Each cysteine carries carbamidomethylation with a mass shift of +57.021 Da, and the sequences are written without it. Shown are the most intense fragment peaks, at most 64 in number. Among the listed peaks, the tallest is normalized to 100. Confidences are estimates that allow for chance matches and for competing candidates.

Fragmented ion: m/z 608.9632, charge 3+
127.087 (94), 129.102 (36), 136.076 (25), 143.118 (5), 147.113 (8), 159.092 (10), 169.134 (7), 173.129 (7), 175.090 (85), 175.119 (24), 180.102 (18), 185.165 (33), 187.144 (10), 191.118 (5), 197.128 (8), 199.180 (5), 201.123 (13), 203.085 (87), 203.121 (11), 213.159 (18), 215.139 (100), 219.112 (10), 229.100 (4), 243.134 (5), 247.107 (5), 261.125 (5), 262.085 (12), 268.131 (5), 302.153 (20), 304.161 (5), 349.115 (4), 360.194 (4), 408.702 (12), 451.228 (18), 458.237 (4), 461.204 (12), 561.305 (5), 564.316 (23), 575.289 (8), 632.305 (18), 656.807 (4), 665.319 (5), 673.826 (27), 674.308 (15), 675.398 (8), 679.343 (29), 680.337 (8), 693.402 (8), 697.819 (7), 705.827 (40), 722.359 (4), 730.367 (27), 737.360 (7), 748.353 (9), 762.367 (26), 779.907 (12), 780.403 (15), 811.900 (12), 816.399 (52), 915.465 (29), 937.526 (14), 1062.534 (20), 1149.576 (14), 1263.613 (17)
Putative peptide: AMVIM[Oxidation]NSFVHDIFER
Probability: 99%
Elemental formula: C81H125N21O23S2 | Precursor error: -1.1 ppm | Share of listed intensity explained: 58% | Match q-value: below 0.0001 | Source protein: Histone H2B (NEMVEDRAFT_v1g228495, A7RPX4) | Protein's organism: Nematostella vectensis | Measured neutral mass: 1823.868 Da
What each peak is: 203.09 = b2, 175.09 = a2, 816.40 = y6, 705.83 = y11^2, 185.17 = VI-CO internal, 679.34 = y5, 915.47 = y7, 730.37 = y12-CH4SO^2, 673.83 = y11-CH4SO^2, 762.37 = y12^2, 175.12 = y1, 564.32 = y4, 1062.53 = y8, 302.15 = b3, 632.31 = y10^2, 213.16 = VI internal, 451.23 = y3, 1263.61 = y10, 780.40 = y13-CH4SO^2 isotope, 1149.58 = y9, 811.90 = y13^2, 262.09 = M[Oxidation]N internal, 408.70 = y6^2, 779.91 = y13-CH4SO^2, 575.29 = y9^2, 304.16 = y2, 261.13 = IM[Oxidation] internal, 458.24 = y7^2, 349.12 = M[Oxidation]NS internal, 360.19 = VIM[Oxidation] internal

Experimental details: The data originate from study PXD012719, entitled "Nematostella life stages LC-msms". The sample material stems from Nematostella vectensis. Cleaved with trypsin. Instrument: Q Exactive, HCD.